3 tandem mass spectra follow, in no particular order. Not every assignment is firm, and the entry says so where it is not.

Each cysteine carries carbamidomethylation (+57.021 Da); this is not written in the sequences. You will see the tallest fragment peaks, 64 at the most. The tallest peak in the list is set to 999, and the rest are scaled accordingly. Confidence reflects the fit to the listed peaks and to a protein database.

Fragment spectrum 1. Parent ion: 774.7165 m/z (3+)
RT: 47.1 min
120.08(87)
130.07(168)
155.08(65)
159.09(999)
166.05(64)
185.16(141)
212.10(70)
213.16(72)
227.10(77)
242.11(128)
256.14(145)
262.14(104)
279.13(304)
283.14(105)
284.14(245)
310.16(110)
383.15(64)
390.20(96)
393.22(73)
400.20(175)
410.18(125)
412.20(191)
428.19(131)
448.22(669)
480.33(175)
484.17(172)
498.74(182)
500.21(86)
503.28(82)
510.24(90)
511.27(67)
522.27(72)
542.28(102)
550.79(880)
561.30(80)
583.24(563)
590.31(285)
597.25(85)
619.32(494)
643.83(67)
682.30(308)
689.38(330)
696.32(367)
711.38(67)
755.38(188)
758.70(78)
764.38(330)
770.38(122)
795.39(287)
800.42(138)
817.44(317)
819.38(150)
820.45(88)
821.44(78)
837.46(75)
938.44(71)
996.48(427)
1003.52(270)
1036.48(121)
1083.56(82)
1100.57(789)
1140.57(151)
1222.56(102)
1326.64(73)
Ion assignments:
- y2, 262.14
- y3, 390.20
- y4, 503.28
- y5, 590.31
- y6, 689.38
- y7, 817.44
- y8, 1003.52
- y9, 1100.57
- y9++, 550.79
- y10++, 643.83
- y13++, 764.38
- b2, 213.16
- b7, 696.32
- b8, 795.39
- b11, 1036.48
- y7-NH3, 800.42
- y9-NH3, 1083.56
- y9-NH3++, 542.28
- y13-H2O++, 755.38
- a2, 185.16
- int PG, 155.08
- int PGS, 242.11
- int WP-CO, 256.14
- int WP, 284.14
- int VN(-nh3)GE, 383.15
- int PWQ, 412.20
- int PGSW, 428.19
- int PWQV, 511.27
- int PWQVSL, 711.38
- immonium W, 159.09
Candidate: IVN(-nh3)GEEAVPGSWPWQVSLQDK [0.70]

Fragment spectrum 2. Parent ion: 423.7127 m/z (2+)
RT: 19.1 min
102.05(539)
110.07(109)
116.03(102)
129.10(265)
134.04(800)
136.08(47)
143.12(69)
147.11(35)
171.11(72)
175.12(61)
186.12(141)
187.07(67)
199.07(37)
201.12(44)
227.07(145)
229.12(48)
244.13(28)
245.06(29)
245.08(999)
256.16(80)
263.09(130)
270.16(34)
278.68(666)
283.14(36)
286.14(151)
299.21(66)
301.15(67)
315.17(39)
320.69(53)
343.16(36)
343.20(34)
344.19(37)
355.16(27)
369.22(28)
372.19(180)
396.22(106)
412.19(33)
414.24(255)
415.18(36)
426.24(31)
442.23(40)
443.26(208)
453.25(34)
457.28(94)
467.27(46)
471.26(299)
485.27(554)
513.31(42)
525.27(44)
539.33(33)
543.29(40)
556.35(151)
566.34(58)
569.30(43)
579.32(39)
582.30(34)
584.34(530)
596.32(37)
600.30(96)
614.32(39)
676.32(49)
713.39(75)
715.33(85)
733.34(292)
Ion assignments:
- y1, 134.04
- y2, 263.09
- y7, 733.34
- b2, 171.11
- b3, 299.21
- b4, 414.24
- b5, 485.27
- b6, 584.34
- b7, 713.39
- y1-H2O, 116.03
- y2-H2O, 245.08
- y4-H2O, 415.18
- y7-H2O, 715.33
- b4-H2O, 396.22
- b5-H2O, 467.27
- b6-H2O, 566.34
- a2, 143.12
- a5, 457.28
- a6, 556.35
- int GK, 186.12
- int DA, 187.07
- int VE-CO, 201.12
- int VE, 229.12
- int KD, 244.13
- int DAV, 286.14
- int GKD, 301.15
- int GKDA, 372.19
- immonium E, 102.05
Candidate: LGKDAVED [0.99]
Explained intensity: 66%
Taxon: Homo sapiens
Specificity: one end was not made by the enzyme

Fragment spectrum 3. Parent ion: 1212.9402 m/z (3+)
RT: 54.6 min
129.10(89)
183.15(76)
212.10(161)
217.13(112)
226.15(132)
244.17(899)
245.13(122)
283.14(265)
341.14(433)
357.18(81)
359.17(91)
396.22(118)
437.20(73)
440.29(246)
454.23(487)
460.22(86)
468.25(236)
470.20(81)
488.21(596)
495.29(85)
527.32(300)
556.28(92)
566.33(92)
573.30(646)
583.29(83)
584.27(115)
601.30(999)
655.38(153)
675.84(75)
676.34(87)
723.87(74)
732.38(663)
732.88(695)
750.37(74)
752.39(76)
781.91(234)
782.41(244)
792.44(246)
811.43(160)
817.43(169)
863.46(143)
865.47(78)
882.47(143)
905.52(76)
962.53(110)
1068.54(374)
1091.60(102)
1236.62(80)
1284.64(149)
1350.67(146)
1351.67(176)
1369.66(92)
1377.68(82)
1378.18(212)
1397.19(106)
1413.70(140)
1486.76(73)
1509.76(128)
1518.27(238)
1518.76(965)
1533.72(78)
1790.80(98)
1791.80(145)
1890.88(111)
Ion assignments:
- y6, 750.37
- b2, 226.15
- b4, 440.29
- b24++, 1378.18
- y1-H2O, 129.10
- y6-H2O, 732.38
Candidate: KPITDDDVDRISLCLKVLSECSPLMNDIFNK as its M+1 isotope [0.35]; FNQTM(ox)QPLLTAQNALLEDDTYRWWLRLQR [0.05]; KPITDDDVDRISLCLKVLSECSPLMNDIFN(deam)K [0.05]

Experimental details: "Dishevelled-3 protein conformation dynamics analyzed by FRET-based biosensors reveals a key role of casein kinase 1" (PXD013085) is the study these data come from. organism=Homo sapiens. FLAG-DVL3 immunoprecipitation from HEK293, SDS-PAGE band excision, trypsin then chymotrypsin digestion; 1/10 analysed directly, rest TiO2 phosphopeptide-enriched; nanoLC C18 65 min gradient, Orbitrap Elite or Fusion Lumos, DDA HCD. The protein sample was treated with trypsin for digestion. Peptides were fragmented with HCD.